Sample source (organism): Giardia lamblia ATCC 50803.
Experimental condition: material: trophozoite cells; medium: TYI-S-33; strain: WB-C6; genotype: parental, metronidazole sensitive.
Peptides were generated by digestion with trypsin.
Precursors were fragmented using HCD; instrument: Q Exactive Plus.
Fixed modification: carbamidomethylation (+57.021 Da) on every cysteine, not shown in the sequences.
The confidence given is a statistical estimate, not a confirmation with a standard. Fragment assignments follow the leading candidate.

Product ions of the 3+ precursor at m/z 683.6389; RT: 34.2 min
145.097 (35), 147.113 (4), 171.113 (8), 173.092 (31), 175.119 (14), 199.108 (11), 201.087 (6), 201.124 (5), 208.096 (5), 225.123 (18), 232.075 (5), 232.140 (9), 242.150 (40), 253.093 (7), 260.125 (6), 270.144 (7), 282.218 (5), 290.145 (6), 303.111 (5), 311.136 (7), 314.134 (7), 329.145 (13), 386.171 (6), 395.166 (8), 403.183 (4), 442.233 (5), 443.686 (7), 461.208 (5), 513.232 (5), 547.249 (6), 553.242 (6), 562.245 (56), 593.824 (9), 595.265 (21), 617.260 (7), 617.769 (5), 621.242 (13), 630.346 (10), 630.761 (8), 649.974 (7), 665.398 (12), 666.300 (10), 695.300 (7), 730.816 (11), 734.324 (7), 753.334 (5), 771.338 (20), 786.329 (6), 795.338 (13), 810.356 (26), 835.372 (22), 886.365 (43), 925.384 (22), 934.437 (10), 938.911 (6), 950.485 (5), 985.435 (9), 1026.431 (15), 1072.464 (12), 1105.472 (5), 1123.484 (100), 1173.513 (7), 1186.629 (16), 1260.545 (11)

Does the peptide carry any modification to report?
Yes, it carries deamidation on N13.

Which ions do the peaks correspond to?
145.097 a2; 173.092 b2; 175.119 y1; 260.125 b3; 290.145 y2; 329.145 b4-H2O; 386.171 y6^2+; 395.166 internal HQE; 403.183 internal TSVN(+0.98); 442.233 b5-H2O; 443.686 y7^2+; 547.249 y4; 666.300 y5-H2O; 695.300 y12^2+; 730.816 y13^2+; 753.334 y6-H2O; 771.338 y6; 786.329 y14-H2O^2+; 795.338 y14^2+; 886.365 y7; 938.911 y17^2+; 985.435 y8; 1072.464 y9; 1173.513 y10; 1260.545 y11

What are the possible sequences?
#1 TASSIEAESTSVN(+0.98)SHQEDR 0.99

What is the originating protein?
Ankyrin repeat protein 1 (GL50803_0017551, A8BPT2, Giardia intestinalis), residues 523 to 541.

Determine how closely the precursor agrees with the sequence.
A theoretical m/z of 683.6383 puts the error at +0.9 ppm.

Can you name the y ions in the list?
y1, y2, y4, y6, y7, y8, y9, y10, y11, y12, y13, y14 and y17.